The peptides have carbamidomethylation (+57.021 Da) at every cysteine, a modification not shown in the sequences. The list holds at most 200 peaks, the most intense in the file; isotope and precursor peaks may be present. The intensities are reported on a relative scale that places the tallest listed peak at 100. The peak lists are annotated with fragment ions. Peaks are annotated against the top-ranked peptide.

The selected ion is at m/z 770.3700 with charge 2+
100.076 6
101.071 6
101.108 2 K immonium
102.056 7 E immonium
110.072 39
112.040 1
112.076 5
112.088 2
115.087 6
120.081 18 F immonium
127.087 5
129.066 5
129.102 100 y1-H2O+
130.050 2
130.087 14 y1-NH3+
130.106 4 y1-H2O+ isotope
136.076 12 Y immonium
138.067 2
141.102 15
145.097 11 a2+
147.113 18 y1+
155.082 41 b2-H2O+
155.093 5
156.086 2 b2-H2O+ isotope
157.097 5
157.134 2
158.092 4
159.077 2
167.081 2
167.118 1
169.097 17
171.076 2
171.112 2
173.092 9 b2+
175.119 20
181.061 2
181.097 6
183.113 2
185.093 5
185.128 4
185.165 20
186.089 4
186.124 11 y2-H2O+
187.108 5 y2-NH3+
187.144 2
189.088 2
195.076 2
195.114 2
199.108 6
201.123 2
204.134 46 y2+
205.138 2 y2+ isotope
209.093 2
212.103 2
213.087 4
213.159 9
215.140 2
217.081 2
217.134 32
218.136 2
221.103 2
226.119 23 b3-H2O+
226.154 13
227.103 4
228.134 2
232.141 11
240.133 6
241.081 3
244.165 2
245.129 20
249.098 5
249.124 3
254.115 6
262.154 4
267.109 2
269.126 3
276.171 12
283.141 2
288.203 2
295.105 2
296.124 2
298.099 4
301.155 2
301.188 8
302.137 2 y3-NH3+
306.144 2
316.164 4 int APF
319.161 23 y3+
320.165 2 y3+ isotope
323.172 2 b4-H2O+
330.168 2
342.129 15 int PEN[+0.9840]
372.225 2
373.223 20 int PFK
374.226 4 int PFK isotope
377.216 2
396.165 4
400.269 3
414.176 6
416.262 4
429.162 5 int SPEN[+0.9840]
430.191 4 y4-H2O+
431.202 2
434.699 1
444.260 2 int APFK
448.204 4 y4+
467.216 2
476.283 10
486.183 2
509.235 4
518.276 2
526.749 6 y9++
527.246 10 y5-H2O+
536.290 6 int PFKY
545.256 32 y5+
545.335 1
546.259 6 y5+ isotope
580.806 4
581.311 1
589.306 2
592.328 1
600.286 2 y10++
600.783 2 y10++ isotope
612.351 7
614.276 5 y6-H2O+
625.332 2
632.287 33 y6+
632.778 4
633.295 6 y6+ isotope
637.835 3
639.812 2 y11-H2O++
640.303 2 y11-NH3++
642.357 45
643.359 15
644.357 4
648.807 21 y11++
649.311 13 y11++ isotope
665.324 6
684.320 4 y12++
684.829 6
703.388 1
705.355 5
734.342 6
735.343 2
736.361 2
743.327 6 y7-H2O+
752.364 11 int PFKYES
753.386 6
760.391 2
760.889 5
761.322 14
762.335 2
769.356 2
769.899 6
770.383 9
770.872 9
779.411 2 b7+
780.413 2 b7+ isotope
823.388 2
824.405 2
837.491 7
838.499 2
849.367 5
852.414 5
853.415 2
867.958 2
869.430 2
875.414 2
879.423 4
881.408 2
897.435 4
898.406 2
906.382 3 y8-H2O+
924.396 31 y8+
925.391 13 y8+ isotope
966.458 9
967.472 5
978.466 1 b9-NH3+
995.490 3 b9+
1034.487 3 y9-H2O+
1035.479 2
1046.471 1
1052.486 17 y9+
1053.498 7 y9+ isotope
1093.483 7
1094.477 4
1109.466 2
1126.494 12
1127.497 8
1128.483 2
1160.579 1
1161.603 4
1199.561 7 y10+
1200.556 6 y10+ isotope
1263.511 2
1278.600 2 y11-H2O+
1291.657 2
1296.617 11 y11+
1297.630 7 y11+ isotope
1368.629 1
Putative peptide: ATAPFKYESPEN[+0.9840]GK [almost certain, 99%]
Molecular formula: C69H102N16O24
Calculated mass: 1538.7253 Da
Mass error: +0.1 ppm
Cleavages seen: 12 of 13
Species: Homo sapiens

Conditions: Organism(s): Homo sapiens. Sample conditions: material: peripheral blood mononuclear cells; treatment: untreated control; extract: nuclear proteins; method: Q Exactive LC-MS/MS. Proteolysis was carried out with trypsin. Note that fragmentation was by HCD.